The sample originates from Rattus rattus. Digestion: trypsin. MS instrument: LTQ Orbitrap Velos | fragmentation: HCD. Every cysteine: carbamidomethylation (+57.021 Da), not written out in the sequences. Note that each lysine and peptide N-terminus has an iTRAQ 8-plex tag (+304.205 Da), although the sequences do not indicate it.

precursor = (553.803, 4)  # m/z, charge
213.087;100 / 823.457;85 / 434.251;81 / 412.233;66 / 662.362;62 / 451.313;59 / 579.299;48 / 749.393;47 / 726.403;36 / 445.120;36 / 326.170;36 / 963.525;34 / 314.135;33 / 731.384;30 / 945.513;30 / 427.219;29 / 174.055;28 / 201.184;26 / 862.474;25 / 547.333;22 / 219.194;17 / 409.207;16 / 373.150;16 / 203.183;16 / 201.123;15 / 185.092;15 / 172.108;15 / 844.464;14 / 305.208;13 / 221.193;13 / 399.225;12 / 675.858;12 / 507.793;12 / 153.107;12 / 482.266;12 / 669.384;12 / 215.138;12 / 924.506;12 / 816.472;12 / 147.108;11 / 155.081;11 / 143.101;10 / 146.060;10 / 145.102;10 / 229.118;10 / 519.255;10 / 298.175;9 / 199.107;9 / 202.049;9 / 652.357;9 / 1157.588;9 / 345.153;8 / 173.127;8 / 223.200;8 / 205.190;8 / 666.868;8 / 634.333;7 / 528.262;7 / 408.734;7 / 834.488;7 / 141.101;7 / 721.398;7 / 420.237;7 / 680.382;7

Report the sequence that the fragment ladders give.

The precursor ion at m/z 553.803 carries charge 4+, so its neutral mass is 2211.183 Da.

y series, C-terminal residue first, counted from water plus a proton (19.018):
y1 451.313: +432.295 = K(+304.21)
y? 669.384: +218.071 = a gap consistent with A + M(+15.99), or M + S
y? 726.403: +57.019 = G
y? 823.457: +97.054 = P
y? 924.506: +101.049 = T
The whole peptide (MH+) lies 1287.68 above the last y ion, matching a gap (residues unknown)

b ions in order from the N-terminus, measured from a proton (1.007):
b1 434.251: +433.244 = E with the terminal +304.21
b2 547.333: +113.082 = L/I
b3 662.362: +115.029 = D
b4 749.393: +87.031 = S
b5 862.474: +113.081 = L/I
b6 963.525: +101.051 = T

The complement of y 924.506 lies 325.17 from b 963.525: a gap (residues unknown)

Together the steps give ELDSLT[gap 325.17]TPG[gap 218.071]K, with each open stretch written as its mass. L = Leu or Ile.

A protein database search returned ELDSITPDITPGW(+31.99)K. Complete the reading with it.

The gap of 325.17 is PDI, calculated 325.164.
The gap of 218.071 is W(+31.99), calculated 218.069.
The whole peptide comes to 2211.188 Da, against 2211.183 measured.

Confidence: good, 90%
Assigned peaks: 451.313 = y1, 669.384 = y2, 726.403 = y3, 823.457 = y4, 412.233 = y4^2+, 924.506 = y5, 675.858 = y9^2+, 434.251 = b1, 547.333 = b2, 662.362 = b3, 749.393 = b4, 862.474 = b5, 963.525 = b6, 652.357 = y2-NH3, 731.384 = b4-H2O, 844.464 = b5-H2O, 945.513 = b6-H2O, 1157.588 = b8-H2O, 721.398 = a4, 834.488 = a5, 155.081 = internal PG, 173.127 = internal SI-CO, 185.092 = internal PD-CO, 199.107 = internal TP, 201.123 = internal SI, 213.087 = internal PD, 215.138 = internal IT, 229.118 = internal LD, 314.135 = internal TPD, 326.170 = internal PDI, 373.150 = internal PGW(+31.99), 399.225 = internal SITP, 427.219 = internal ITPD, 305.208 = tag ion